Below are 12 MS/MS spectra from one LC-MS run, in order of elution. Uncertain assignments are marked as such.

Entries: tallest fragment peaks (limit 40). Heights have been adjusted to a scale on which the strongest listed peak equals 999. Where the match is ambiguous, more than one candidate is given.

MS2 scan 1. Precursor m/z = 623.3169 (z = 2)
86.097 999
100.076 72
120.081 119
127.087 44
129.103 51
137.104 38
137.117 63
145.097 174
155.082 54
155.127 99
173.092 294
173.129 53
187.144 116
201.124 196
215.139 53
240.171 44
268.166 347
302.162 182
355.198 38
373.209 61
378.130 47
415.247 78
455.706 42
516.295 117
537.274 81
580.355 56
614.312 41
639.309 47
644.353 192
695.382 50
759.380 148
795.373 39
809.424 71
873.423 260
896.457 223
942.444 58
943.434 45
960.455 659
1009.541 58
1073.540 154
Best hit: ATISNDGATIM[Oxidation]K[Label:13C(6)15N(2)]
Estimated confidence: 0.99
Elemental formula: C44[13C]6H88N12[15N]2O20S; Mass error: +2.4 ppm; Explained intensity: 90%; Protein's organism: Drosophila melanogaster
Explained peaks: 86.10 -> imm(L/I) | 137.12 -> y1-H2O | 145.10 -> a2 | 155.08 -> b2-H2O | 155.13 -> y1 | 173.09 -> b2 | 173.13 -> internal IS-CO | 187.14 -> internal TI-CO | 201.12 -> internal IS | 215.14 -> internal TI | 268.17 -> b3-H2O | 302.16 -> y2 | 355.20 -> b4-H2O | 373.21 -> b4 | 415.25 -> y3 | 516.30 -> y4 | 537.27 -> y10(2+) | 580.36 -> y6-CH4SO | 614.31 -> parent-H2O(2+) | 644.35 -> y6 | 695.38 -> y7-CH4SO | 759.38 -> y7 | 809.42 -> y8-CH4SO | 873.42 -> y8 | 896.46 -> y9-CH4SO | 942.44 -> y9-H2O | 943.43 -> y9-NH3 | 960.46 -> y9 | 1009.54 -> y10-CH4SO | 1073.54 -> y10

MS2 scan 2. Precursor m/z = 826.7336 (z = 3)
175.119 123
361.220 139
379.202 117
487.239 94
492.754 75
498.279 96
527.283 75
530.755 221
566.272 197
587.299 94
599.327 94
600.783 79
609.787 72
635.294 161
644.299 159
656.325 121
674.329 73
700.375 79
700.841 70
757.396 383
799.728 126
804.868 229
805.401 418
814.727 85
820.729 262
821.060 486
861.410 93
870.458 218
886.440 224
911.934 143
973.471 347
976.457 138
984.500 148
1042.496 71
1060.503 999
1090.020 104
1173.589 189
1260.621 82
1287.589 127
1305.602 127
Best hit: [Acetyl]-KENLETLGGM[Oxidation]SSISSEGTTHSVR
Estimated confidence: 0.90
Elemental formula: C100H168N30O41S; Mass error: +3.5 ppm; Explained intensity: 94%
Explained peaks: 175.12 -> y1 | 361.22 -> y3 | 379.20 -> y7(2+) | 487.24 -> y9(2+) | 492.75 -> b9(2+) | 498.28 -> y4 | 527.28 -> b4 | 530.76 -> y10(2+) | 566.27 -> b10(2+) | 587.30 -> y11(2+) | 599.33 -> y5 | 600.78 -> b11-H2O(2+) | 609.79 -> b11(2+) | 644.30 -> b12-H2O(2+) | 656.33 -> b5 | 674.33 -> y13(2+) | 700.38 -> y6 | 700.84 -> b13-H2O(2+) | 757.40 -> y7 | 804.87 -> y16(2+) | 805.40 -> parent-CH4SO(3+) | 820.73 -> parent-H2O(3+) | 821.06 -> parent-NH3(3+) | 870.46 -> b7 | 886.44 -> y8 | 911.93 -> y18(2+) | 973.47 -> y9 | 976.46 -> y19(2+) | 984.50 -> b9 | 1042.50 -> y10-H2O | 1060.50 -> y10 | 1090.02 -> y21(2+) | 1173.59 -> y11 | 1260.62 -> y12 | 1287.59 -> b12-H2O | 1305.60 -> b12

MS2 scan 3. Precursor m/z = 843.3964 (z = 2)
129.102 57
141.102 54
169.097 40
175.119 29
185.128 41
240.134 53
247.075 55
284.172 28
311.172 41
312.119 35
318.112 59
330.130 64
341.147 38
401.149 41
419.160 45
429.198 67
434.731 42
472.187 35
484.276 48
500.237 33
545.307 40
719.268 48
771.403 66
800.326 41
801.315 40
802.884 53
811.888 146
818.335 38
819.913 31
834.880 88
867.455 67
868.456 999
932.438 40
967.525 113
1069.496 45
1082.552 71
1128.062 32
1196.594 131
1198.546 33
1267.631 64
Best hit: MDATANDVPPEFNVR[Label:13C(6)15N(4)]
Estimated confidence: 0.99
Elemental formula: C65[13C]6H110N16[15N]4O25S; Mass error: +1.7 ppm; Explained intensity: 67%
Explained peaks: 185.13 -> y1 | 247.08 -> b2 | 318.11 -> b3 | 401.15 -> b4-H2O | 419.16 -> b4 | 434.73 -> y7(2+) | 472.19 -> b5-H2O | 545.31 -> y4 | 719.27 -> b7 | 771.40 -> y6 | 800.33 -> b8-H2O | 801.32 -> b8-NH3 | 818.34 -> b8 | 834.88 -> parent-NH3(2+) | 868.46 -> y7 | 967.53 -> y8 | 1082.55 -> y9 | 1196.59 -> y10 | 1267.63 -> y11

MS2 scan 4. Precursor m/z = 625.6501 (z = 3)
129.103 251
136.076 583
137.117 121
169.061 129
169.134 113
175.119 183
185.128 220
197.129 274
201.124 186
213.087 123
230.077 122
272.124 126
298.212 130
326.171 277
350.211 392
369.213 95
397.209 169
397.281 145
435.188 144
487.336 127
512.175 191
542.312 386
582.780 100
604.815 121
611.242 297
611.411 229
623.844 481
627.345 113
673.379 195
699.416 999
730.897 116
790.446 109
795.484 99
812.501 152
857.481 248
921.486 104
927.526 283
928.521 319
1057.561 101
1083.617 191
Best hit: EGGGNN[Deamidated]VYGVDIPDALKR
Estimated confidence: 0.90
Lower-ranked matches: EGGGN[Deamidated]NVYGVDIPDALKR 0.05
The peaks do not settle the modification site.
Elemental formula: C80H127N23O29; Mass error: +6.1 ppm; Explained intensity: 71%
Explained peaks (top candidate): 136.08 -> imm(Y) | 169.06 -> b2-H2O | 175.12 -> y1 | 185.13 -> internal AL | 213.09 -> internal PD | 230.08 -> internal NN[Deamidated] | 272.12 -> internal GVD | 326.17 -> internal DIP | 350.21 -> y6(2+) | 397.21 -> internal IPDA | 435.19 -> internal N[Deamidated]VYG | 487.34 -> y4 | 512.18 -> b6-H2O | 542.31 -> y10(2+) | 611.24 -> b7-H2O | 623.84 -> y11(2+) | 673.38 -> y12(2+) | 699.42 -> y6 | 730.90 -> y13(2+) | 812.50 -> y7 | 927.53 -> y8 | 928.52 -> y8+i | 1083.62 -> y10

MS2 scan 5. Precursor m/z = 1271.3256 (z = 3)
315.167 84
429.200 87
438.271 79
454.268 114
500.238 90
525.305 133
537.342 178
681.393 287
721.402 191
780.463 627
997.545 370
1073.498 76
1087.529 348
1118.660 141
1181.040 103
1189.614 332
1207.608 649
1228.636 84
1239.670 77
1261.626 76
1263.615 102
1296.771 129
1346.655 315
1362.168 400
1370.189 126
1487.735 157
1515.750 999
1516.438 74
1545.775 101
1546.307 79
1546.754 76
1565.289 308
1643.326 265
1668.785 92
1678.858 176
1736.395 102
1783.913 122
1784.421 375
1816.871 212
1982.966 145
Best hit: KDPIAGVVPLQPAPNRQPDATVQYTTSEDQAALYR isolated at M+2
Estimated confidence: 0.60
Explained peaks: 438.27 -> internal VPLQ | 454.27 -> b4 | 525.31 -> b5 | 537.34 -> internal PIAGVV | 681.39 -> b7 | 721.40 -> y6 | 780.46 -> b8 | 997.55 -> b19(2+) | 1118.66 -> b11 | 1189.61 -> y33(3+) | 1346.66 -> y24(2+) | 1515.75 -> y27(2+) | 1565.29 -> y28(2+) | 1643.33 -> y30(2+) | 1678.86 -> y31(2+) | 1783.91 -> y33(2+) | 1784.42 -> y33(2+)+i | 1816.87 -> y16

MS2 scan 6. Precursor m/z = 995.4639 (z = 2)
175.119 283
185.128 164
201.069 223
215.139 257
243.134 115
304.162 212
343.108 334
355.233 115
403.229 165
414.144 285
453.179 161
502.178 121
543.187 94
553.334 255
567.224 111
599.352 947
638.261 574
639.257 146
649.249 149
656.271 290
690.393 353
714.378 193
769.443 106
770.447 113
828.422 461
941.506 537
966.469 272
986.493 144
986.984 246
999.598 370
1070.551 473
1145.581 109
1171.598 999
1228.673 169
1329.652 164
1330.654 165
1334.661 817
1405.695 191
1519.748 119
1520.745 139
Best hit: EIC[Nethylmaleimide]NAYTELNDPVVQ[Deamidated]R
Estimated confidence: 0.99
Elemental formula: C85H132N22O31S; Mass error: -0.9 ppm; Explained intensity: 69%
Explained peaks: 175.12 -> y1 | 215.14 -> a2 | 243.13 -> b2 | 304.16 -> y2 | 343.11 -> internal C[Nethylmaleimide]N | 403.23 -> y3 | 414.14 -> internal C[Nethylmaleimide]NA | 453.18 -> b3-H2O | 567.22 -> b4-H2O | 599.35 -> y5 | 638.26 -> b5-H2O | 656.27 -> b5 | 714.38 -> y6 | 828.42 -> y7 | 941.51 -> y8 | 1070.55 -> y9 | 1171.60 -> y10 | 1334.66 -> y11 | 1405.70 -> y12 | 1519.75 -> y13 | 1520.75 -> y13+i

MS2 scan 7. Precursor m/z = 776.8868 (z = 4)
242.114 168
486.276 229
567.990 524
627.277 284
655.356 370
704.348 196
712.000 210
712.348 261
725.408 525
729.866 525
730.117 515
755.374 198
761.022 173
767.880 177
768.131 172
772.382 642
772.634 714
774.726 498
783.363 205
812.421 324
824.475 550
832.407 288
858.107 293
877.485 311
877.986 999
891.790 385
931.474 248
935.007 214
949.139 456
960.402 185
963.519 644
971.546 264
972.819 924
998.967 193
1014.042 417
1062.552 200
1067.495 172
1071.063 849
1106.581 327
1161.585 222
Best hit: STAGDTHLGGEDFDNR[Label:13C(6)15N(4)]LVTHFVQEFK[Label:13C(6)15N(2)]R[Label:13C(6)15N(4)]
Estimated confidence: 0.90
Elemental formula: C116[13C]18H202N30[15N]10O44; Mass error: +2.4 ppm; Explained intensity: 62%; Protein's organism: Drosophila melanogaster
Explained peaks: 242.11 -> b3-H2O | 486.28 -> y7(2+) | 567.99 -> y13(3+) | 655.36 -> y15(3+) | 712.00 -> b20(3+) | 725.41 -> y5 | 729.87 -> y25(4+) | 730.12 -> y25(4+)+i | 755.37 -> a8 | 761.02 -> b21(3+) | 772.38 -> parent-H2O(4+) | 772.63 -> parent-NH3(4+) | 774.73 -> y19(3+) | 783.36 -> b8 | 812.42 -> y20(3+) | 824.48 -> y6 | 858.11 -> y21(3+) | 891.79 -> y22(3+) | 949.14 -> y24(3+) | 971.55 -> y7 | 972.82 -> y25(3+) | 998.97 -> b19(2+) | 1067.50 -> b20(2+) | 1161.59 -> y19(2+)

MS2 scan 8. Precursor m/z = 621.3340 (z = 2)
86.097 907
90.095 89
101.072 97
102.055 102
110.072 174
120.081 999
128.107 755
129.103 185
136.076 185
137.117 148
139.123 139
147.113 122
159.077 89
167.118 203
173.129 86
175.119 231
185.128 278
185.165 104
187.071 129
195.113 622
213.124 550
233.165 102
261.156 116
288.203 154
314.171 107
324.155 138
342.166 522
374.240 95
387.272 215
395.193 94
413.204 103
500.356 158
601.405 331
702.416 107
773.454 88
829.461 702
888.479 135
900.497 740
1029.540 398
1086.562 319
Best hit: [Acetyl]-LGEAC[Nethylmaleimide]TIVIR
Estimated confidence: 0.85
Elemental formula: C54H92N14O17S; Mass error: +3.9 ppm; Explained intensity: 71%; Protein's organism: Drosophila melanogaster
Explained peaks: 86.10 -> imm(L/I) | 102.06 -> imm(E) | 128.11 -> a1 | 159.08 -> internal GE-CO | 175.12 -> y1 | 185.13 -> a2 | 187.07 -> internal GE | 195.11 -> b2-H2O | 213.12 -> b2 | 288.20 -> y2 | 314.17 -> a3 | 324.16 -> b3-H2O | 342.17 -> b3 | 387.27 -> y3 | 395.19 -> b4-H2O | 413.20 -> b4 | 500.36 -> y4 | 601.41 -> y5 | 829.46 -> y6 | 900.50 -> y7 | 1029.54 -> y8 | 1086.56 -> y9

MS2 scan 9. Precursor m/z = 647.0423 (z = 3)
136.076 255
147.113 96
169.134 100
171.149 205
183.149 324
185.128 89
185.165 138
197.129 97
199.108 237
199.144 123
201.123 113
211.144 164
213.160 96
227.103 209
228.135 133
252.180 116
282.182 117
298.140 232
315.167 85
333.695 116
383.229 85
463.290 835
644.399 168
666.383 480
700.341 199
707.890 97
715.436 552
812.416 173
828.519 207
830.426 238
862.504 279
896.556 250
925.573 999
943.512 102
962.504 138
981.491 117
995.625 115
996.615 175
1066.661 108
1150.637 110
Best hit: VVSQQ[Deamidated]SSLLAPIAVDAVLK
Estimated confidence: 0.45
Lower-ranked matches: VVSQ[Deamidated]QSSLLAPIAVDAVLK 0.40
The peaks do not settle the modification site.
Protein's organism: Drosophila melanogaster
Explained peaks (top candidate): 147.11 -> y1 | 171.15 -> a2 | 183.15 -> internal PI-CO | 185.13 -> internal LA | 185.17 -> internal VL-CO | 199.14 -> b2 | 201.12 -> internal SL | 211.14 -> internal PI | 213.16 -> internal VL | 282.18 -> internal LAP | 315.17 -> internal VSQ | 463.29 -> y9(2+) | 644.40 -> y6 | 715.44 -> y7 | 812.42 -> b8-H2O | 828.52 -> y8 | 830.43 -> b8 | 925.57 -> y9 | 943.51 -> b9 | 996.62 -> y10

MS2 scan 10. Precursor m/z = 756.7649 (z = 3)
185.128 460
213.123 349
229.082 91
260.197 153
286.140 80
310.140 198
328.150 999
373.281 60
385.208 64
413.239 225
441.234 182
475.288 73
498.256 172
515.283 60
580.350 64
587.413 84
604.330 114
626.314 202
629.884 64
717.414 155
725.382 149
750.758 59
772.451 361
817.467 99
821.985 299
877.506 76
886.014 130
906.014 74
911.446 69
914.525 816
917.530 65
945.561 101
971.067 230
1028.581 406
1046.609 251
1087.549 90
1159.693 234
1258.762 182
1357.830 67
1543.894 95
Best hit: [Delta:H(2)C(2)]-VSDLGQVGEVVITKDDTLLLK
Estimated confidence: 0.85
Mass error: +4.6 ppm; Explained intensity: 92%; Protein's organism: Drosophila melanogaster
Explained peaks: 185.13 -> a2 | 213.12 -> b2 | 260.20 -> y2 | 286.14 -> internal DLG | 310.14 -> b3-H2O | 328.15 -> b3 | 373.28 -> y3 | 385.21 -> internal VGEV | 413.24 -> a4 | 441.23 -> b4 | 498.26 -> b5 | 580.35 -> y10(2+) | 587.41 -> y5 | 626.31 -> b6 | 629.88 -> y11(2+) | 725.38 -> b7 | 750.76 -> parent-H2O(3+) | 772.45 -> y14(2+) | 817.47 -> y7 | 821.99 -> y15(2+) | 877.51 -> y16-NH3(2+) | 886.01 -> y16(2+) | 906.01 -> y17-NH3(2+) | 911.45 -> b9 | 914.53 -> y17(2+) | 945.56 -> y8 | 971.07 -> y18(2+) | 1028.58 -> y19(2+) | 1046.61 -> y9 | 1159.69 -> y10 | 1258.76 -> y11 | 1357.83 -> y12 | 1543.89 -> y14

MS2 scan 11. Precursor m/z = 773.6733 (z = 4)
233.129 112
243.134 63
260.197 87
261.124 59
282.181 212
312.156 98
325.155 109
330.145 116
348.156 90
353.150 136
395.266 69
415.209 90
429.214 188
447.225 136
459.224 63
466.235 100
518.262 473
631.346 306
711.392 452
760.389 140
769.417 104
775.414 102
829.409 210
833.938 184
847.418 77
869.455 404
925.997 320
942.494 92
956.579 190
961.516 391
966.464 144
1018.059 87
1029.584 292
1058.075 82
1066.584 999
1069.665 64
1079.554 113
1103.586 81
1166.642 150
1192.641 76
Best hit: [Acetyl]-AFSVALESIPLALAENSGLHPIETLSELK
Estimated confidence: 0.85
Elemental formula: C140H227N33O45; Mass error: +4.9 ppm; Explained intensity: 81%
Explained peaks: 233.13 -> a2 | 243.13 -> internal LE | 260.20 -> y2 | 261.12 -> b2 | 282.18 -> internal PLA | 330.15 -> b3-H2O | 348.16 -> b3 | 395.27 -> internal IPLA | 429.21 -> b4-H2O | 447.23 -> b4 | 518.26 -> b5 | 631.35 -> b6 | 711.39 -> y20(3+) | 760.39 -> b7 | 769.42 -> y14(2+) | 829.41 -> b8-H2O | 833.94 -> y15(2+) | 847.42 -> b8 | 869.46 -> y16(2+) | 926.00 -> y17(2+) | 942.49 -> b9-H2O | 961.52 -> y18(2+) | 1018.06 -> y19(2+) | 1029.58 -> y9 | 1058.08 -> y20-NH3(2+) | 1066.58 -> y20(2+) | 1166.64 -> y10

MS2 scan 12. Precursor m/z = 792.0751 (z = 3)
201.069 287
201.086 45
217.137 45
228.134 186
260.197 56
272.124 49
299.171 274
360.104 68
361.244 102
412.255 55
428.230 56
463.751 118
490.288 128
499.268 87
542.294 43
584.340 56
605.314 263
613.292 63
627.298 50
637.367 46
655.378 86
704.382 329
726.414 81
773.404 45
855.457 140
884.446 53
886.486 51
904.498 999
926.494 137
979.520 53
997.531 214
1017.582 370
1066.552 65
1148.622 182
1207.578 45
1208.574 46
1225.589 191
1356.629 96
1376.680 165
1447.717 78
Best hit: INALTAAAEAAC[Nethylmaleimide]MILSVDETIK isolated at M+1
Estimated confidence: 0.99
Elemental formula: C102H173N25O35S2; Explained intensity: 84%; Protein's organism: Drosophila melanogaster
Explained peaks: 201.09 -> internal AE | 228.13 -> b2 | 260.20 -> y2 | 272.12 -> internal AAE | 299.17 -> b3 | 360.10 -> internal C[Nethylmaleimide]M | 361.24 -> y3 | 412.26 -> b4 | 490.29 -> y4 | 584.34 -> b6 | 605.31 -> y5 | 637.37 -> b7-H2O | 655.38 -> b7 | 704.38 -> y6 | 726.41 -> b8 | 773.40 -> y7-H2O | 855.46 -> b9 | 886.49 -> y8-H2O | 904.50 -> y8 | 926.49 -> b10 | 979.52 -> b11-H2O | 997.53 -> b11 | 1017.58 -> y9 | 1148.62 -> y10 | 1207.58 -> b12-H2O | 1208.57 -> b12-H2O+i | 1225.59 -> b12 | 1356.63 -> b13 | 1376.68 -> y11 | 1447.72 -> y12

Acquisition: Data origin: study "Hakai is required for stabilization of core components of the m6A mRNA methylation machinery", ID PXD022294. The sample was prepared from Drosophila melanogaster. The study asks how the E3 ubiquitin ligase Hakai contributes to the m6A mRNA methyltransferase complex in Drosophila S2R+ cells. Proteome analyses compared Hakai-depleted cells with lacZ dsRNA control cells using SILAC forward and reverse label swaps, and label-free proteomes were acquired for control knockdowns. Sample details: strain: S2R+; material: cells; silac mix: Hakai knockdown (heavy) vs lacZ control knockdown (light), forward. Cleaved with trypsin. Recorded with HCD fragmentation (instrument: Q Exactive Plus).